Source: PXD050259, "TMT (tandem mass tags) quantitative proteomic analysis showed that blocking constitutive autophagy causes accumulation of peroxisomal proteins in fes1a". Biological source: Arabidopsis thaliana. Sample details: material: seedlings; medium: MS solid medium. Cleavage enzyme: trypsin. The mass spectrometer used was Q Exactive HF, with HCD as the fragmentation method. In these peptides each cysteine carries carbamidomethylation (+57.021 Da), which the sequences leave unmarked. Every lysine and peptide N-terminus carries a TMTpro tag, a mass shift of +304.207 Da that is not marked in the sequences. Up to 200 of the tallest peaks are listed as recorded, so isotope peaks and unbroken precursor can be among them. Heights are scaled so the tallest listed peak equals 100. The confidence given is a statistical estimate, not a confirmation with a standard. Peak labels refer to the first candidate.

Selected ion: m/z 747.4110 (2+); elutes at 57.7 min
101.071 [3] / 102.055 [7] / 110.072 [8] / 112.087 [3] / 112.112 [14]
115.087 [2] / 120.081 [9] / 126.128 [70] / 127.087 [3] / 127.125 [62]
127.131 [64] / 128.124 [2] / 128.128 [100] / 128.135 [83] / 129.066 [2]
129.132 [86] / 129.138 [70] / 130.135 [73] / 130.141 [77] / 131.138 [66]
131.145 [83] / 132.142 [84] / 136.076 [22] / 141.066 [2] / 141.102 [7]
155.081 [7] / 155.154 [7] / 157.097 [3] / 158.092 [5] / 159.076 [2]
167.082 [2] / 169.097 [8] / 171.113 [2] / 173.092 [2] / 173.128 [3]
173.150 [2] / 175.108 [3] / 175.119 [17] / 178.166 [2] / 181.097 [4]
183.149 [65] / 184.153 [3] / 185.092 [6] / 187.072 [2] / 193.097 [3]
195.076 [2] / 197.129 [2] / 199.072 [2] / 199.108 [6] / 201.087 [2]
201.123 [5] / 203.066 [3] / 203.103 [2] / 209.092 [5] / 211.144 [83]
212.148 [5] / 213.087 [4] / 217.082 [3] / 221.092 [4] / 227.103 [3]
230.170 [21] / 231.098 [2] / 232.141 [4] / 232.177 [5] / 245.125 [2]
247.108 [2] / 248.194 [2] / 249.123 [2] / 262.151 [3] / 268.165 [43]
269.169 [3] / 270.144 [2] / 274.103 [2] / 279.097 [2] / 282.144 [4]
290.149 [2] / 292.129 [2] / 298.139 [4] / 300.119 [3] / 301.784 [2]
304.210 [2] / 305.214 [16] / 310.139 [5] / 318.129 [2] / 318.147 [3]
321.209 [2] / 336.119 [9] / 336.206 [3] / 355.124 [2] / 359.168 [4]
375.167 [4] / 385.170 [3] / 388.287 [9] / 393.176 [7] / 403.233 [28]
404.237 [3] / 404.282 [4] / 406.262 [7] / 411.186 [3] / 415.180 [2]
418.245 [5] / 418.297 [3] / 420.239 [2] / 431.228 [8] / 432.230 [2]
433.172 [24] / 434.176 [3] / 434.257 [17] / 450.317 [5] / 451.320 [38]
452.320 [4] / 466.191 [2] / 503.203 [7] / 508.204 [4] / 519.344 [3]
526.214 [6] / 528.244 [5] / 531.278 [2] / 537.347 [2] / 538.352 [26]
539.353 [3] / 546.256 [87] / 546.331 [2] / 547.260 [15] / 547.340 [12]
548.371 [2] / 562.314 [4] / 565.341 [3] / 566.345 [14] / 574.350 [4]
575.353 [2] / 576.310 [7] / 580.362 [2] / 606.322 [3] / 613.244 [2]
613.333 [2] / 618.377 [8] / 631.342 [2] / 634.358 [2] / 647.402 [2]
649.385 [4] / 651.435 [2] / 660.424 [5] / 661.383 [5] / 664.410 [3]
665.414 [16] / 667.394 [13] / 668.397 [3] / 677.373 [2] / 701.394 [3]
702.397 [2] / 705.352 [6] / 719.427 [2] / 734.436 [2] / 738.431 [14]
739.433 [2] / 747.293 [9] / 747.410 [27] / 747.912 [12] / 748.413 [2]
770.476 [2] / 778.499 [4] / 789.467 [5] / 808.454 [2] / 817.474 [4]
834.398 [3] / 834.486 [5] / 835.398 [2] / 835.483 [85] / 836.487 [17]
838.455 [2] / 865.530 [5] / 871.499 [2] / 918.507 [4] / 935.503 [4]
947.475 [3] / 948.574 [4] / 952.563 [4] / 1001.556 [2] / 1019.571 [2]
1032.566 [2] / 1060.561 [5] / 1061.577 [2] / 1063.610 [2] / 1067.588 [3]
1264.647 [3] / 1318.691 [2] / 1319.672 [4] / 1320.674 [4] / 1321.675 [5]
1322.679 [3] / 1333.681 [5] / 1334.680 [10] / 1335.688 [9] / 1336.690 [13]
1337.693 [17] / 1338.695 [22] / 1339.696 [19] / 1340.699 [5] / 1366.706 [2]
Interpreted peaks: y1 175.119, y2 262.151, y5 576.310, y6 705.352, y7 834.398, y8 947.475, y9 1060.561, b1 434.257, b2 547.340, b3 660.424, b4 789.467, b5 918.507, y1-NH3 158.092, y2-NH3 245.125, y3-NH3 359.168, b6-H2O 1001.556, a1 406.262, a2 519.344, parent++ 747.410, immonium E 102.055, immonium R-NH3 112.087, tag ion 305.214, reporter ion 126.128, reporter ion 127.125, reporter ion 127.131, reporter ion 128.124, reporter ion 128.128, reporter ion 128.135, reporter ion 129.132, reporter ion 129.138, reporter ion 130.135, reporter ion 130.141, reporter ion 131.138, reporter ion 131.145, reporter ion 132.142, parent++ isotope 747.912, parent++ 2nd isotope 748.413, y7 isotope 835.398
Hits:
1. ELIEETVNSR	fairly confident, 90%
Calculated monoisotopic mass: 1492.8058 Da
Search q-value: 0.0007